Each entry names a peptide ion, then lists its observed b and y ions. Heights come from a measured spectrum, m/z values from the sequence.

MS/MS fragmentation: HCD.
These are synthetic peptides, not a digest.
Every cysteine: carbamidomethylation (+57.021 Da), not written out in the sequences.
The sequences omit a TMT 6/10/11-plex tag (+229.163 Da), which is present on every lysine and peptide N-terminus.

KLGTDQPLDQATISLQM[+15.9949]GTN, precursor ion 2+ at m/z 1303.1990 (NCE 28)
1840.058;16 = b13
1726.974;6 = b12
1632.790;6 = y15
1625.926;17 = b11
1554.889;9 = b10
1504.731;9 = y14
1426.831;55 = b9
1311.804;18 = b8
1237.172;46 = b19++
1186.648;21 = b18++
1179.567;24 = y11
1158.138;46 = b17++
1101.667;55 = b6
1084.620;72 = b16++
1051.509;10 = y10
1020.591;15 = b15++
980.472;17 = y9
973.608;100 = b5
964.049;41 = b14++
920.533;39 = b13++
879.424;16 = y8
863.991;42 = b12++
858.581;6 = b4
813.467;21 = b11++
777.948;9 = b10++
766.340;73 = y7
700.512;16 = b2
679.308;26 = y6
587.428;19 = b1
566.224;58 = y5
438.165;39 = y4

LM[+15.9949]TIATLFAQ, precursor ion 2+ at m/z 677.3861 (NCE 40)
989.590;10 = b7
876.506;59 = b6
775.459;43 = b5
704.421;42 = b4
591.337;40 = b3
490.290;16 = b2
343.254;26 = b1
218.114;42 = y2
147.076;100 = y1

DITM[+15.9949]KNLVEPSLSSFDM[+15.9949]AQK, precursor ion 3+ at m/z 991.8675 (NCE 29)
1683.846;4 = y13
1584.778;13 = y12
1518.860;15 = b9
1455.735;44 = y11
1389.818;9 = b8
1358.682;5 = y10
1290.749;5 = b7
1271.650;4 = y9
1235.634;4 = b18++
1177.665;4 = b6
1158.566;20 = y8
1134.619;2 = y16++
1126.598;11 = b16++
1071.534;15 = y7
1069.084;2 = b15++
1063.622;4 = b5
995.550;4 = b14++
984.502;9 = y6
952.034;11 = b13++
908.518;11 = b12++
851.976;11 = b11++
837.434;11 = y5
808.460;7 = b10++
759.934;100 = b9++
722.407;24 = y4
706.364;2 = b4
695.412;56 = b8++
645.878;38 = b7++
589.336;18 = b6++
575.371;27 = y3
559.329;9 = b3
532.315;4 = b5++
504.334;27 = y2
492.755;2 = y6++
458.281;11 = b2
376.276;40 = y1
345.197;22 = b1

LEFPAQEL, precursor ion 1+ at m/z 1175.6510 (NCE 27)
1044.556;33 = b7
915.514;28 = b6
833.404;2 = y7
787.455;20 = b5
716.418;7 = b4
704.361;13 = y6
619.365;100 = b3
557.293;24 = y5
472.297;43 = b2
389.203;2 = y3
343.254;13 = b1

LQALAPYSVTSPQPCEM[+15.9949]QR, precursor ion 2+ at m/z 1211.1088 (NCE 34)
1766.784;2 = y15
1695.746;7 = y14
1585.879;3 = b13
1435.630;2 = y12
1360.767;5 = b11
1273.735;5 = b10
1249.530;3 = y10
1172.688;5 = b9
1148.482;3 = y9
1073.619;5 = b8
1061.450;7 = y8
986.587;7 = b7
836.339;7 = y6
823.524;2 = b6
726.471;100 = b5
655.434;70 = b4
542.350;47 = b3
471.313;29 = b2
450.213;3 = y3
343.254;21 = b1
303.178;2 = y2
175.119;7 = y1

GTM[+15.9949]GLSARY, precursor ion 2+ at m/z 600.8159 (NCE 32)
863.449;33 = b7
792.412;33 = b6
705.380;67 = b5
666.357;33 = y6
592.296;67 = b4
510.279;100 = b8++

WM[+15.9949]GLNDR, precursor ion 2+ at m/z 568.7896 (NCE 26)
962.460;44 = b6
847.433;14 = b5
733.390;11 = b4
721.330;7 = y6
620.306;5 = b3
574.294;8 = y5
563.285;9 = b2
416.250;15 = b1
404.189;1 = y3
290.146;2 = y2
175.119;100 = y1

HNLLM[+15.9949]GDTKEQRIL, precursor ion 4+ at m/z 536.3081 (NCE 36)
774.935;19 = y11++
718.392;82 = y10++
707.440;10 = b4
658.388;6 = y5
644.875;100 = y9++
616.364;13 = y8++
594.356;64 = b3
558.851;51 = y7++
529.346;21 = y4
508.327;6 = y6++
481.272;90 = b2
427.741;5 = b5++
401.287;4 = y3
367.229;43 = b1
354.224;9 = b4++
297.682;70 = b3++
241.140;97 = b2++
184.118;5 = b1++
132.102;3 = y1